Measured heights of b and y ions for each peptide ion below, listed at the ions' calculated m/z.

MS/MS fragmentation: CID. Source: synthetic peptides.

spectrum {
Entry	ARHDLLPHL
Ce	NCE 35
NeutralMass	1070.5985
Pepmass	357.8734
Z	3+
# M/Z,Relative intensity,Annotation
132.1019,0.13,y1
135.0840,0.01,y2++
183.1059,0.17,b3++
183.6104,0.17,y3++
228.1455,0.10,b2
240.1525,0.02,y4++
240.6193,1.00,b4++
269.1608,0.39,y2
296.6945,0.03,y5++
297.1613,0.71,b5++
353.7034,0.01,b6++
354.2080,0.01,y6++
365.2044,0.20,b3
366.2136,0.89,y3
402.2298,0.35,b7++
422.7374,0.05,y7++
470.7592,0.97,b8++
479.2976,0.56,y4
480.2314,0.80,b4
500.7880,0.01,y8++
592.3817,0.20,y5
593.3154,0.47,b5
706.3995,0.31,b6
707.4086,0.15,y6
803.4523,0.01,b7
}

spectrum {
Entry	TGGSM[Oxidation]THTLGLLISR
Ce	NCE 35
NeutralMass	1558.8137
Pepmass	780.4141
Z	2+
# M/Z,Relative intensity,Annotation
262.1510,0.07,y2
303.1299,0.01,b4
375.2350,0.11,y3
386.2580,0.02,y7++
395.1634,0.01,b8++
436.7818,0.01,y8++
450.1653,0.01,b5
480.2162,0.01,b10++
488.3191,0.25,y4
505.3113,0.03,y9++
536.7582,0.01,b11++
551.2130,0.02,b6
555.8351,0.02,y10++
593.3002,0.02,b12++
601.4032,0.08,y5
629.3528,0.06,y11++
658.4246,0.49,y6
672.8688,0.10,y12++
688.2719,0.12,b7
701.3796,0.21,y13++
771.5087,1.00,y7
789.3196,0.04,b8
872.5564,0.47,y8
902.4036,0.15,b9
959.4251,0.04,b10
1009.6153,0.37,y9
1072.5092,0.14,b11
1110.6630,0.21,y10
1185.5933,0.12,b12
1257.6984,0.01,y11
1298.6772,0.10,b13
1344.7303,0.01,y12
1385.7094,0.03,b14
1401.7518,0.01,y13
}

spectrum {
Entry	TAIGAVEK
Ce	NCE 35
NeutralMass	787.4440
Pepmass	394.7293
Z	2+
# M/Z,Relative intensity,Annotation
147.1128,0.01,y1
173.0921,0.40,b2
252.1448,0.01,y5++
276.1554,0.01,y2
286.1761,0.11,b3
308.6869,0.11,y6++
343.1976,0.01,b4
344.2054,0.01,y7++
375.2238,0.02,y3
414.2347,0.01,b5
446.2609,0.02,y4
503.2824,0.42,y5
513.3031,0.01,b6
616.3665,1.00,y6
642.3457,0.01,b7
687.4036,0.03,y7
}

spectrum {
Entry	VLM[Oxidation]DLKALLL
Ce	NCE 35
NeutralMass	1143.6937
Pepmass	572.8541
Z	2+
# M/Z,Relative intensity,Annotation
213.1598,0.11,b2
245.1860,0.36,y2
279.2047,0.01,y5++
358.2700,0.03,y3
360.1952,0.07,b3
393.2602,0.01,y7++
394.2227,0.01,b7++
429.3072,0.07,y4
450.7648,0.22,b8++
466.7779,0.36,y8++
475.2221,0.14,b4
507.3068,0.83,b9++
523.3199,0.20,y9++
557.4021,0.21,y5
588.3062,0.72,b5
670.4861,0.07,y6
716.4011,0.10,b6
785.5131,0.27,y7
787.4382,0.11,b7
900.5223,1.00,b8
932.5485,0.46,y8
1013.6064,0.67,b9
1045.6326,0.01,y9
}

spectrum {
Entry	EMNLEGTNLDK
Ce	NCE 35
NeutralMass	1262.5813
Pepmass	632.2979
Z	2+
# M/Z,Relative intensity,Annotation
261.0904,0.04,b2
262.1397,0.09,y2
324.1716,0.01,y6++
375.1333,0.11,b3
375.2238,0.11,y3
445.2349,0.01,y8++
488.2173,0.07,b4
489.2667,0.17,y4
502.2564,0.05,y9++
590.3144,0.09,y5
617.2599,0.12,b5
647.3359,1.00,y6
674.2814,0.01,b6
775.3291,0.01,b7
776.3785,0.77,y7
889.3720,0.16,b8
889.4625,0.16,y8
1002.4561,0.03,b9
1003.5055,0.21,y9
1117.4830,0.03,b10
1134.5459,0.01,y10
}

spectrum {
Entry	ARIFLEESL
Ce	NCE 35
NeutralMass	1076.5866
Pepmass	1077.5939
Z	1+
# M/Z,Relative intensity,Annotation
341.2296,0.02,b3
348.1765,0.01,y3
477.2191,0.02,y4
488.2980,0.06,b4
590.3032,0.02,y5
601.3820,0.14,b5
730.4246,0.82,b6
737.3716,0.03,y6
850.4557,0.02,y7
859.4672,1.00,b7
946.4993,0.28,b8
1006.5568,0.02,y8
}

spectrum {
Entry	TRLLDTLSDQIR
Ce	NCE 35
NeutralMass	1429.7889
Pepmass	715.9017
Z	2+
# M/Z,Relative intensity,Annotation
258.1561,0.08,b2
288.2030,0.02,y2
366.2060,0.01,y6++
371.2401,0.02,b3
407.2451,0.01,b7++
416.2616,0.45,y3
450.7611,0.01,b8++
484.3242,0.04,b4
508.2746,0.01,b9++
531.2885,0.03,y4
572.3038,0.01,b10++
587.3273,0.01,y10++
599.3511,0.98,b5
618.3206,0.07,y5
628.8459,0.01,b11++
665.3779,0.04,y11++
700.3988,0.03,b6
731.4046,0.05,y6
813.4828,0.05,b7
832.4523,1.00,y7
900.5149,0.05,b8
947.4792,0.15,y8
1015.5419,0.60,b9
1060.5634,0.08,y9
1143.6005,0.08,b10
1173.6473,0.14,y10
1256.6844,0.08,b11
}

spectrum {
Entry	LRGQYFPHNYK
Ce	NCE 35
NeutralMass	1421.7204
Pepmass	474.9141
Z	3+
# M/Z,Relative intensity,Annotation
147.1128,0.02,y1
228.1399,0.01,b4++
270.1924,0.02,b2
281.1426,0.04,y4++
309.6715,0.05,b5++
310.1761,0.05,y2
327.2139,0.01,b3
329.6690,0.39,y5++
383.2057,0.10,b6++
403.2032,0.07,y6++
424.2191,0.06,y3
431.7321,0.05,b7++
455.2725,0.14,b4
500.2616,0.02,b8++
548.7642,0.01,y8++
557.2831,0.11,b9++
561.2780,0.10,y4
577.2749,0.03,y9++
618.3358,0.46,b5
638.8147,0.07,b10++
655.3254,0.01,y10++
658.3307,1.00,y5
765.4042,0.21,b6
805.3992,0.02,y6
862.4570,0.01,b7
999.5159,0.01,b8
1096.5210,0.01,y8
}

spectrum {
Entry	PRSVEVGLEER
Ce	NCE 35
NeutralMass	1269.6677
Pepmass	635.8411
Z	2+
# M/Z,Relative intensity,Annotation
254.1611,0.12,b2
285.1557,0.01,b5++
302.1585,0.01,y5++
304.1616,0.64,y2
341.1932,0.04,b3
363.2007,0.01,b7++
416.2140,0.01,y7++
419.7427,0.02,b8++
433.2041,0.03,y3
440.2616,0.03,b4
484.2640,0.02,b9++
509.2642,0.01,y9++
546.2882,0.05,y4
548.7853,0.02,b10++
569.3042,0.37,b5
587.3148,0.09,y10++
603.3097,0.26,y5
668.3726,0.08,b6
702.3781,0.45,y6
725.3940,0.06,b7
831.4207,0.09,y7
838.4781,0.14,b8
930.4891,0.11,y8
967.5208,1.00,b9
1017.5211,0.43,y9
1096.5634,0.33,b10
1173.6222,0.01,y10
}

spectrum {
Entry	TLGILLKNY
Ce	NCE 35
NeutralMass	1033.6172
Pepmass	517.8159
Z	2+
# M/Z,Relative intensity,Annotation
182.0812,0.16,y1
215.1390,0.29,b2
269.1552,0.01,y4++
272.1605,0.19,b3
296.1241,0.19,y2
325.6972,0.01,y5++
370.2574,0.01,b7++
382.2393,0.01,y6++
385.2445,0.38,b4
410.7500,0.03,y7++
424.2191,0.31,y3
427.2789,0.07,b8++
467.2920,0.02,y8++
498.3286,0.25,b5
537.3031,0.43,y4
611.4127,0.22,b6
650.3872,0.94,y5
739.5076,0.23,b7
763.4713,0.05,y6
820.4927,1.00,y7
853.5505,0.35,b8
933.5768,0.01,y8
}

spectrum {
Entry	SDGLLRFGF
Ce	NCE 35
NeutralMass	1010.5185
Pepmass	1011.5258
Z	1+
# M/Z,Relative intensity,Annotation
370.1761,0.01,y3
373.1718,0.01,b4
486.2558,0.01,b5
526.2772,0.01,y4
639.3613,0.01,y5
642.3569,0.03,b6
752.4454,0.01,y6
789.4254,0.01,b7
809.4669,1.00,y7
846.4468,0.02,b8
924.4938,0.01,y8
}